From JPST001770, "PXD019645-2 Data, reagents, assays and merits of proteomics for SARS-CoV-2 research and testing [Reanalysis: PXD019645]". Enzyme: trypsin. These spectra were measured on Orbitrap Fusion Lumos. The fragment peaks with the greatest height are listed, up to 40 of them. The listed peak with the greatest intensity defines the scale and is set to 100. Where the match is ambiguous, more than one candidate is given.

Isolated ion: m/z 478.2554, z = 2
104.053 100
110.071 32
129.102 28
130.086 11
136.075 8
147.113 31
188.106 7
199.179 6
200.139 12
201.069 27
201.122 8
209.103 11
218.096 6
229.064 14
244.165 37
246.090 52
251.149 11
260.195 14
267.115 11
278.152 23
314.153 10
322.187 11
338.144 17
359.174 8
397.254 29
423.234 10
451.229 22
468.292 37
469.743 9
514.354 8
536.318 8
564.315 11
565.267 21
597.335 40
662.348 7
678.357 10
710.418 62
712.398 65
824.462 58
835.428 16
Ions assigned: {"immonium M": 104.053, "immonium H": 110.071, "y1-H2O": 129.102, "y1-NH3": 130.086, "y1": 147.113, "internal AH": 209.103, "a2": 218.096, "b2-NH3": 229.064, "b2": 246.090, "internal HL": 251.149, "y2": 260.195, "internal AHL": 322.187, "internal EAH": 338.144, "b3": 359.174, "y3": 397.254, "internal LEAH": 451.229, "y4": 468.292, "p-NH3 2+": 469.743, "y5": 597.335, "y6": 710.418, "y7": 824.462}
Top hit: MNLEAHLK
Conf.: 99%
Mods: none
Calculated mass: 954.4957 Da
Error: +0.6 ppm
Cleavages seen: 7 of 7
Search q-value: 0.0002
Measured neutral mass: 954.496 Da
Order taken from the database: none